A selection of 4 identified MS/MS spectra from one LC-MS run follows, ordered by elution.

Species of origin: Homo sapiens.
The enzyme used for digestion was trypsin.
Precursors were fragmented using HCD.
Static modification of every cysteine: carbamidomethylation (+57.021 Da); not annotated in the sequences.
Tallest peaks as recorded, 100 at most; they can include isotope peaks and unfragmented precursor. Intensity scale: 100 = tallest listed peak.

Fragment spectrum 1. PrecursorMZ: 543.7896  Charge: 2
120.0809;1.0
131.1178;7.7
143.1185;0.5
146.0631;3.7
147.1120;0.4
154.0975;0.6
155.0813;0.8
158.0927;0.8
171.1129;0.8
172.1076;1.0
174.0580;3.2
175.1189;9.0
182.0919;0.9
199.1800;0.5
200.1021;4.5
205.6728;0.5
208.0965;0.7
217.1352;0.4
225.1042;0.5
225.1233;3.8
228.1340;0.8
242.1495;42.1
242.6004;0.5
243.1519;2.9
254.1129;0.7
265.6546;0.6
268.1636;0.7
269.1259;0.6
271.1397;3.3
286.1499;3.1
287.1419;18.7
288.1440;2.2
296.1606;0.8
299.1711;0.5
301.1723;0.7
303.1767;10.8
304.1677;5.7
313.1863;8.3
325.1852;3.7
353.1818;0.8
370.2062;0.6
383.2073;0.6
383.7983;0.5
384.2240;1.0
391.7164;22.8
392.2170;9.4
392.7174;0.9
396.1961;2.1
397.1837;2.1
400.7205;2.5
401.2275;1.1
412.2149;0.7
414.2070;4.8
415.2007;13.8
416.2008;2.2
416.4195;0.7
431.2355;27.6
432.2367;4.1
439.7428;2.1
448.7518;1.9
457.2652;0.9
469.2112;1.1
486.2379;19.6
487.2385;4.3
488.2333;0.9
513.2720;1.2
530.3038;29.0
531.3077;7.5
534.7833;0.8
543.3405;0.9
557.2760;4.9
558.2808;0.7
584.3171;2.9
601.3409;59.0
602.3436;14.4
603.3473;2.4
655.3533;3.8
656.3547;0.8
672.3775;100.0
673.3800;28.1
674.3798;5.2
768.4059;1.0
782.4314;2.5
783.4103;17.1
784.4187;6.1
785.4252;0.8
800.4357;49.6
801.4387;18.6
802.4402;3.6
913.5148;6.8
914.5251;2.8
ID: (ac)-MIQAAVQQR
Certainty: 99%
Ions assigned: 143.12 [internal AV-CO] | 146.06 [a1] | 158.09 [y1-NH3] | 171.11 [internal AV] | 172.11 [internal QA-CO] | 174.06 [b1] | 175.12 [y1] | 200.10 [internal QA] | 228.13 [internal VQ] | 242.15 [internal IQ] | 243.15 [internal IQ isotope] | 265.65 [y4++] | 271.14 [internal QAA] | 286.15 [y2-NH3] | 287.14 [b2] | 288.14 [b2 isotope] | 299.17 [internal AVQ] | 301.17 [y5++] | 303.18 [y2] | 313.19 [internal IQA] | 370.21 [internal QAAV] | 384.22 [internal IQAA] | 400.72 [y7++] | 414.21 [y3-NH3] | 415.20 [b3] | 416.20 [b3 isotope] | 431.24 [y3] | 432.24 [y3 isotope] | 448.75 [y8-NH3++] | 457.27 [y8++] | 469.21 [b4-NH3] | 486.24 [b4] | 487.24 [b4 isotope] | 513.27 [y4-NH3] | 530.30 [y4] | 531.31 [y4 isotope] | 534.78 [precursor-H2O++] | 557.28 [b5] | 558.28 [b5 isotope] | 584.32 [y5-NH3] | 601.34 [y5] | 602.34 [y5 isotope] | 603.35 [y5 2nd isotope] | 655.35 [y6-NH3] | 656.35 [y6-NH3 isotope] | 672.38 [y6] | 673.38 [y6 isotope] | 674.38 [y6 2nd isotope] | 783.41 [y7-NH3] | 784.42 [y7-NH3 isotope] | 785.43 [y7-NH3 2nd isotope] | 800.44 [y7] | 801.44 [y7 isotope] | 802.44 [y7 2nd isotope] | 913.51 [y8] | 914.53 [y8 isotope]

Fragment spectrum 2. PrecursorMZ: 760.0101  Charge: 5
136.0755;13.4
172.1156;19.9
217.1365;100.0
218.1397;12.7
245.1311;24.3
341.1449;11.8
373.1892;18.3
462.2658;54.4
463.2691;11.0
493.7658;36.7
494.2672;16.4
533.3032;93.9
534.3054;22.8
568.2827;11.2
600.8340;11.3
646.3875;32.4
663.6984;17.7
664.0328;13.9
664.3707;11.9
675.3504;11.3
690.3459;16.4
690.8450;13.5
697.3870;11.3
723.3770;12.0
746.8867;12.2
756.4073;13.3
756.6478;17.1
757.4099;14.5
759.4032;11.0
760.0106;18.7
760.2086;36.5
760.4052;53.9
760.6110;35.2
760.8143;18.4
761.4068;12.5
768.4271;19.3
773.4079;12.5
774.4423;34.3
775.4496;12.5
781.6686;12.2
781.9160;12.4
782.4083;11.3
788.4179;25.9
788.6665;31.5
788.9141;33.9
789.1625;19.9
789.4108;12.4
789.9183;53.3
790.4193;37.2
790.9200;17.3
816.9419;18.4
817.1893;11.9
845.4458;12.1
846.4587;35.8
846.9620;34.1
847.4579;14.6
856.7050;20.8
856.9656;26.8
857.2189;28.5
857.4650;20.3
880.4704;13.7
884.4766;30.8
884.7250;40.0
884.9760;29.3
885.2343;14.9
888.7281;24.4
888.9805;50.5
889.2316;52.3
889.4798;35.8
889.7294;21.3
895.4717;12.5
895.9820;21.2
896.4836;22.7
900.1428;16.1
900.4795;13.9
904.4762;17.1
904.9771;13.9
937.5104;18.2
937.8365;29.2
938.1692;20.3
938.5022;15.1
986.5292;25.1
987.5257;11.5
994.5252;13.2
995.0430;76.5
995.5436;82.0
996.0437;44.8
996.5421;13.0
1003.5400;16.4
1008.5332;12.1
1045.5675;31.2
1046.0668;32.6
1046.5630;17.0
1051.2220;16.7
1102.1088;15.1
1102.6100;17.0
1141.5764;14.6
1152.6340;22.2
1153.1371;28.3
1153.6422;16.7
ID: MIQAAVQQRDTHLTITPTVLGERHLPDQLASVTR
Certainty: 99%
Ions assigned: 217.14 [a2] | 218.14 [a2 isotope] | 245.13 [b2] | 341.14 [internal PDQ] | 373.19 [b3] | 462.27 [y4] | 463.27 [y4 isotope] | 493.77 [y9++] | 494.27 [y9++ isotope] | 533.30 [y5] | 534.31 [y5 isotope] | 646.39 [y6] | 663.70 [y18+++] | 664.03 [y18+++ isotope] | 664.37 [y18+++ 2nd isotope] | 690.35 [b12++] | 690.85 [b12++ isotope] | 697.39 [y19+++] | 746.89 [b13++] | 756.41 [precursor-H2O^5] | 760.01 [precursor^5] | 760.21 [precursor^5 isotope] | 760.41 [precursor^5 2nd isotope] | 760.61 [precursor^5 3rd isotope] | 774.44 [y7] | 775.45 [y7 isotope] | 789.92 [y14++] | 790.42 [y14++ isotope] | 790.92 [y14++ 2nd isotope] | 845.45 [b15-NH3++] | 846.46 [y15++] | 846.96 [y15++ isotope] | 847.46 [y15++ 2nd isotope] | 895.47 [b16-H2O++] | 904.48 [b16++] | 904.98 [b16++ isotope] | 937.51 [b25+++] | 937.84 [b25+++ isotope] | 938.17 [b25+++ 2nd isotope] | 938.50 [b25+++ 3rd isotope] | 986.53 [y9] | 987.53 [y9 isotope] | 994.53 [b18-H2O++] | 995.04 [y18++] | 995.54 [y18++ isotope] | 996.04 [y18++ 2nd isotope] | 996.54 [y18++ 3rd isotope] | 1008.53 [b9-H2O] | 1045.57 [y19++] | 1046.07 [y19++ isotope] | 1046.56 [y19++ 2nd isotope] | 1102.11 [y20++] | 1102.61 [y20++ isotope] | 1141.58 [b10] | 1152.63 [y21++] | 1153.14 [y21++ isotope] | 1153.64 [y21++ 2nd isotope]

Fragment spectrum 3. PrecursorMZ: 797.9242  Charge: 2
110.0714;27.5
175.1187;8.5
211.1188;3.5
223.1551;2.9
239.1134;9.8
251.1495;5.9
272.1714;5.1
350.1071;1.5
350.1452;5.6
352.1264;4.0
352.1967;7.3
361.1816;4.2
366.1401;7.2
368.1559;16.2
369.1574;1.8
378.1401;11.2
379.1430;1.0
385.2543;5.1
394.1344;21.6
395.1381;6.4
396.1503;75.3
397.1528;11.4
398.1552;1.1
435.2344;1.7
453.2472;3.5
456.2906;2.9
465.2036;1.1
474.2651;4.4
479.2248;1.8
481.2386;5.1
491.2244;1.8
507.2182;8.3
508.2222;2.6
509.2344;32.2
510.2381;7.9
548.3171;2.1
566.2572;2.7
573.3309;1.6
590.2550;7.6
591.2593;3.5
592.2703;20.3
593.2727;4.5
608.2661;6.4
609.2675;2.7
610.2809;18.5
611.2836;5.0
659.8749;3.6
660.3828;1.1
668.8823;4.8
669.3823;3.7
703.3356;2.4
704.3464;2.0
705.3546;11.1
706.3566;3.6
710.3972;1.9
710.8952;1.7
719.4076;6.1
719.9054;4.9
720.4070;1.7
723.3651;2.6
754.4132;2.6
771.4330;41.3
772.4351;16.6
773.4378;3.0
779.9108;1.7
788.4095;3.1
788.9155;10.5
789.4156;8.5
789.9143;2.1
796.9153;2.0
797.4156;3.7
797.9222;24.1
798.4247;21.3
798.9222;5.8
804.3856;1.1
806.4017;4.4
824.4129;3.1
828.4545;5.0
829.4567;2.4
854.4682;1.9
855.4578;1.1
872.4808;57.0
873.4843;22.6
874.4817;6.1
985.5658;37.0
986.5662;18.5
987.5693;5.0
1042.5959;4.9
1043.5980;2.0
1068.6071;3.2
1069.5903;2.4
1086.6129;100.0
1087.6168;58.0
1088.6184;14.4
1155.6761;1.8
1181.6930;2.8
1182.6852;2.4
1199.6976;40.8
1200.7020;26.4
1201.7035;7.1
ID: (ac)-DTHLTITPTVLGER
Certainty: 99%
Ions assigned: 110.07 [imm H] | 175.12 [y1] | 211.12 [internal TH-CO] | 223.16 [internal HL-CO] | 239.11 [internal TH] | 251.15 [internal HL] | 352.20 [internal THL] | 361.18 [y3] | 368.16 [a3] | 369.16 [a3 isotope] | 378.14 [b3-H2O] | 379.14 [b3-H2O isotope] | 396.15 [b3] | 397.15 [b3 isotope] | 398.16 [b3 2nd isotope] | 453.25 [internal THLT] | 474.27 [y4] | 481.24 [a4] | 491.22 [b4-H2O] | 509.23 [b4] | 510.24 [b4 isotope] | 573.33 [y5] | 592.27 [b5-H2O] | 593.27 [b5-H2O isotope] | 610.28 [b5] | 611.28 [b5 isotope] | 659.87 [y12-H2O++] | 660.38 [y12-H2O++ isotope] | 668.88 [y12++] | 669.38 [y12++ isotope] | 705.35 [b6-H2O] | 706.36 [b6-H2O isotope] | 710.40 [y13-H2O++] | 710.90 [y13-H2O++ isotope] | 719.41 [y13++] | 719.91 [y13++ isotope] | 720.41 [y13++ 2nd isotope] | 723.37 [b6] | 754.41 [y7-NH3] | 771.43 [y7] | 772.44 [y7 isotope] | 773.44 [y7 2nd isotope] | 788.92 [precursor-H2O++] | 789.42 [precursor-H2O++ isotope] | 789.91 [precursor-H2O++ 2nd isotope] | 797.92 [precursor++] | 798.42 [precursor++ isotope] | 798.92 [precursor++ 2nd isotope] | 806.40 [b7-H2O] | 824.41 [b7] | 854.47 [y8-H2O] | 855.46 [y8-NH3] | 872.48 [y8] | 873.48 [y8 isotope] | 874.48 [y8 2nd isotope] | 985.57 [y9] | 986.57 [y9 isotope] | 987.57 [y9 2nd isotope] | 1068.61 [y10-H2O] | 1069.59 [y10-NH3] | 1086.61 [y10] | 1087.62 [y10 isotope] | 1088.62 [y10 2nd isotope] | 1181.69 [y11-H2O] | 1199.70 [y11] | 1200.70 [y11 isotope] | 1201.70 [y11 2nd isotope]

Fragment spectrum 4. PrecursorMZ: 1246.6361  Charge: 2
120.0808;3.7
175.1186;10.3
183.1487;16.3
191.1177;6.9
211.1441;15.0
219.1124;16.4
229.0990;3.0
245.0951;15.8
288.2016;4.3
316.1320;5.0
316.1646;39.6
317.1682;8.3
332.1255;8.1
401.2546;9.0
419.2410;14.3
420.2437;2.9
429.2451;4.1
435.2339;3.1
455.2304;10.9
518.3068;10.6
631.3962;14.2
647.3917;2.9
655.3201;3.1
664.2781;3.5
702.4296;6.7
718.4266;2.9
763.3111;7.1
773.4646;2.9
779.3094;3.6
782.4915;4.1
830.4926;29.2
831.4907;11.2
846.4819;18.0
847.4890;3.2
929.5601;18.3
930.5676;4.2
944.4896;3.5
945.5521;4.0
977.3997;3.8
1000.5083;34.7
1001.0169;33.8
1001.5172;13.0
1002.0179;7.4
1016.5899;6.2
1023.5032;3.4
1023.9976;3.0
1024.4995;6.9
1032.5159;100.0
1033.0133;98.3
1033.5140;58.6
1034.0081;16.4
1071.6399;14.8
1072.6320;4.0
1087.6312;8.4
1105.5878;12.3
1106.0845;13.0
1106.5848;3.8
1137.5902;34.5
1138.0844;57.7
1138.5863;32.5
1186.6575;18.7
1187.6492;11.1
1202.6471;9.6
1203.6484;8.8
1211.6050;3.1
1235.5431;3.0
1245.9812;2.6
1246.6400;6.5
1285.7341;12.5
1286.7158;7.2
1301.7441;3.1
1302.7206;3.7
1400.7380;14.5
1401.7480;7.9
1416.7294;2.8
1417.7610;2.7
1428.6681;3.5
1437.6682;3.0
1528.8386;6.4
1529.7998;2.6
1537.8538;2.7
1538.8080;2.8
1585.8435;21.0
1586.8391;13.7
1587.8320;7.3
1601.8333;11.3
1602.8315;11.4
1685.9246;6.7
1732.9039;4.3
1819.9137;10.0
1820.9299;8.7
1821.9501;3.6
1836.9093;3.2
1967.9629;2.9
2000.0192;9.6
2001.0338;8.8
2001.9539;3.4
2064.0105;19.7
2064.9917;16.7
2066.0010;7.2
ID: AFPLPM(ox)SFGQDVDAAVGAALVMLR
Certainty: 99%
Ions assigned: 120.08 [imm F] | 175.12 [y1] | 183.15 [internal PL-CO] | 191.12 [a2] | 211.14 [internal PL] | 219.11 [b2] | 245.10 [internal PM(ox)] | 288.20 [y2] | 316.16 [b3] | 317.17 [b3 isotope] | 332.13 [internal PM(ox)S] | 401.25 [a4] | 419.24 [y3] | 420.24 [y3 isotope] | 429.25 [b4] | 455.23 [internal PLPM(ox)] | 518.31 [y4] | 631.40 [y5] | 655.32 [b6-H2O] | 664.28 [internal PM(ox)SFGQ] | 702.43 [y6] | 773.46 [y7] | 830.49 [y8] | 831.49 [y8 isotope] | 929.56 [y9] | 930.57 [y9 isotope] | 1023.50 [y20-H2O++] | 1024.00 [y20-H2O++ isotope] | 1024.50 [y20-H2O++ 2nd isotope] | 1032.52 [y20++] | 1033.01 [y20++ isotope] | 1033.51 [y20++ 2nd isotope] | 1034.01 [y20++ 3rd isotope] | 1071.64 [y11] | 1105.59 [y22-CH4SO++] | 1106.08 [y22-CH4SO++ isotope] | 1106.58 [y22-CH4SO++ 2nd isotope] | 1137.59 [y22++] | 1138.08 [y22++ isotope] | 1138.59 [y22++ 2nd isotope] | 1186.66 [y12] | 1246.64 [precursor++] | 1285.73 [y13] | 1400.74 [y14] | 1401.75 [y14 isotope] | 1428.67 [b14-CH4SO] | 1528.84 [y15] | 1585.84 [y16] | 1586.84 [y16 isotope] | 1587.83 [y16 2nd isotope] | 1732.90 [y17] | 1819.91 [y18] | 1820.93 [y18 isotope] | 2000.02 [y20-CH4SO] | 2001.03 [y20-CH4SO isotope] | 2064.01 [y20]